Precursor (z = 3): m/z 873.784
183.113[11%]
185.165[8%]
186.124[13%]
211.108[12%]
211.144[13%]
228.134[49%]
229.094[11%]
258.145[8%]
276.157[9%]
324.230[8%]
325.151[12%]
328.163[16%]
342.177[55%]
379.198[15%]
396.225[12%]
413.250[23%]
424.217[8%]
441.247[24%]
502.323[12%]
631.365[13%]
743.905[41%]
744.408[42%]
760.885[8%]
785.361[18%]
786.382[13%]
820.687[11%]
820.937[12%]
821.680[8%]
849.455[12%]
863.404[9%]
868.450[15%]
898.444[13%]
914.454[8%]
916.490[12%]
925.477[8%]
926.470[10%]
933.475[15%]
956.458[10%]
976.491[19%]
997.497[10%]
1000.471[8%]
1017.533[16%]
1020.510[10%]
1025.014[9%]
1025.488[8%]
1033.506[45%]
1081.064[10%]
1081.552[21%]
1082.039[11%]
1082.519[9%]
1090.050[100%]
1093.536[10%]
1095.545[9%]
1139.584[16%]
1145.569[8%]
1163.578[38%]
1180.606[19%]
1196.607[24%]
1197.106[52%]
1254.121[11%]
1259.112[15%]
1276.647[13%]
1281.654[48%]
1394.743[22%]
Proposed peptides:
* LNNVLNSEFGHITYTDAVELLEK, 0.99
Monoisotopic mass: 2618.3228 Da; Backbone bonds with an ion: 13 of 22; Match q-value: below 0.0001; Species: Enterocloster hominis
Annotated peaks:
183.113[11%] (?)
185.165[8%] (?)
186.124[13%] (?)
211.108[12%] (b2-17)
211.144[13%] (?)
228.134[49%] (b2)
229.094[11%] (internal NN)
258.145[8%] (y2-18)
276.157[9%] (y2)
324.230[8%] (?)
325.151[12%] (b3-17)
328.163[16%] (internal NNV)
342.177[55%] (b3)
379.198[15%] (?)
396.225[12%] (?)
413.250[23%] (a4)
424.217[8%] (b4-17)
441.247[24%] (b4)
502.323[12%] (y4)
631.365[13%] (y5)
743.905[41%] (?)
744.408[42%] (?)
760.885[8%] (?)
785.361[18%] (?)
786.382[13%] (?)
820.687[11%] (?)
820.937[12%] (?)
821.680[8%] (?)
849.455[12%] (?)
863.404[9%] (?)
868.450[15%] (y15^2+)
898.444[13%] (?)
914.454[8%] (?)
916.490[12%] (y8)
925.477[8%] (?)
926.470[10%] (?)
933.475[15%] (?)
956.458[10%] (?)
976.491[19%] (y17^2+)
997.497[10%] (?)
1000.471[8%] (?)
1017.533[16%] (?)
1020.510[10%] (?)
1025.014[9%] (?)
1025.488[8%] (?)
1033.506[45%] (y18^2+)
1081.064[10%] (?)
1081.552[21%] (?)
1082.039[11%] (?)
1082.519[9%] (?)
1090.050[100%] (y19^2+)
1093.536[10%] (?)
1095.545[9%] (?)
1139.584[16%] (y20^2+)
1145.569[8%] (?)
1163.578[38%] (y10-17)
1180.606[19%] (y10)
1196.607[24%] (y21^2+)
1197.106[52%] (y21^2+ M+1)
1254.121[11%] (?)
1259.112[15%] (?)
1276.647[13%] (?)
1281.654[48%] (y11)
1394.743[22%] (y12)

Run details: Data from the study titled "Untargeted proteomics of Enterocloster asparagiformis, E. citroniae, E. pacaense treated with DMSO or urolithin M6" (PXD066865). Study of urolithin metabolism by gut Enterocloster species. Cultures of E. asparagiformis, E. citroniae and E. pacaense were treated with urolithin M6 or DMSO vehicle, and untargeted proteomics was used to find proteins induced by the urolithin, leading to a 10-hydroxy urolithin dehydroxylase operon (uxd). Conditions of this sample: material: cell lysate; treatment: vehicle (DMSO); time: 4 h. Protein cleavage by trypsin. Mass spectrometer used: Orbitrap Fusion.